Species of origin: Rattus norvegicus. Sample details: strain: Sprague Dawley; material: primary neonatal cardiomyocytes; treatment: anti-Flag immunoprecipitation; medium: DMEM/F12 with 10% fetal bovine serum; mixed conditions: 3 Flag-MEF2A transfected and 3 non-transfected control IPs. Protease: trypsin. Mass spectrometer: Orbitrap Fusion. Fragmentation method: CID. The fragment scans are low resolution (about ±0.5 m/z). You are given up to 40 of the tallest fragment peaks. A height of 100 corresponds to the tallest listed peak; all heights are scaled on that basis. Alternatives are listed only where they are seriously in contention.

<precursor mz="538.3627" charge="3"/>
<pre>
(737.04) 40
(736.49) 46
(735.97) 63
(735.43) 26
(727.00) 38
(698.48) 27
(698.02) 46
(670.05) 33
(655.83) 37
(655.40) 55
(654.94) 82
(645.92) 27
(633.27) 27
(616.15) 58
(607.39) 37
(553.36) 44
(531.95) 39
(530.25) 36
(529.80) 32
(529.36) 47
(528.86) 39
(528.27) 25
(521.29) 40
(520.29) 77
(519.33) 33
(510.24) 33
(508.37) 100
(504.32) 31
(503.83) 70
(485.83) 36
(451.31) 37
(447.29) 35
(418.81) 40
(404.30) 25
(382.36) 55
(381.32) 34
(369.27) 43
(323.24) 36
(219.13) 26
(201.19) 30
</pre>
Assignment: [iTRAQ8plex]-K[iTRAQ8plex]VGIVGK[iTRAQ8plex] (secure, 99%)
Modifications: an iTRAQ 8-plex tag on the N-terminus, an iTRAQ 8-plex tag on K1 and an iTRAQ 8-plex tag on K7; Elemental formula: C53[13C]21H133N18[15N]3O17; Calculated mass: 1612.0804 Da; Precursor mass error: -8.7 ppm; Share of listed intensity explained: 19%; Bonds covered: 4 of 6; Precursor neutral mass: 1612.066 Da; Stretches of unproven order: K1-V2, G3-I4
Labelled peaks: 418.81 [b2++]; 451.31 [y1+]; 503.83 [b4++]; 508.37 [y2+]; 553.36 [b5++]; 607.39 [y3+]